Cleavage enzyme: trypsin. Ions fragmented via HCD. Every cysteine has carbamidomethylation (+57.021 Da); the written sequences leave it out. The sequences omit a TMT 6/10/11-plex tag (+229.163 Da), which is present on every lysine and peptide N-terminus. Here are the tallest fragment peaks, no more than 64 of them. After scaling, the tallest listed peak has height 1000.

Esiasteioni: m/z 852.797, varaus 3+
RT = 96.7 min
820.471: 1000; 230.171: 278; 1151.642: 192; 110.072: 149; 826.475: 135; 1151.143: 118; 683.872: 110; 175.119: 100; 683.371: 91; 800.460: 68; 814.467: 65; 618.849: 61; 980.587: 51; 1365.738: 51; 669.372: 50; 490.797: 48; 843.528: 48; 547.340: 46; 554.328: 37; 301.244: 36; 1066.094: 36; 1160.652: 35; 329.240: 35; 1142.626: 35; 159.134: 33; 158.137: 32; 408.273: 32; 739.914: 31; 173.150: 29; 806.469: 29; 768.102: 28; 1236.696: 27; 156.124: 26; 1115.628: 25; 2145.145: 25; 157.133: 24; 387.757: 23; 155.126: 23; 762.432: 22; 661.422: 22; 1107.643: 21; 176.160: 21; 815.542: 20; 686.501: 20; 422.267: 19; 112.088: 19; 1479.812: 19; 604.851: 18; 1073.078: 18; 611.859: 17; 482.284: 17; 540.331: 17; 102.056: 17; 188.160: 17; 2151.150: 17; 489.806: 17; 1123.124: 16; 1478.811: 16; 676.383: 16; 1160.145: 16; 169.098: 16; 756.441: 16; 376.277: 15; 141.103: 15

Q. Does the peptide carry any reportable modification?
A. Yes (phosphorylation on S10).

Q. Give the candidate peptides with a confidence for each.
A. VKEYEEEIHS[Phospho]LKER
Reliability: 0.99
Also possible: n/a

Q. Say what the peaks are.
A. imm. E = 102.056, imm. H = 110.072, imm. R-NH3 = 112.088, y1 = 175.119, whole tag = 230.171, a1 = 301.244, b1 = 329.240, y4++ = 387.757, b3++ = 408.273, y5-H3PO4++ = 422.267, b4++ = 489.806, y6-H3PO4++ = 490.797, y7-H3PO4++ = 547.340, b5++ = 554.328, y8-H3PO4++ = 611.859, b6++ = 618.849, y3 = 661.422, y9-H3PO4++ = 676.383, b7++ = 683.371, b7++ 13C = 683.872, b2 = 686.501, b8++ = 739.914, b3 = 815.542, y5-H3PO4 = 843.528, y6-H3PO4 = 980.587, b5 = 1107.643, b6 = 1236.696, b7 = 1365.738, b8 = 1478.811, b8 13C = 1479.812

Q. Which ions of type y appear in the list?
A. y1, y3 and y4.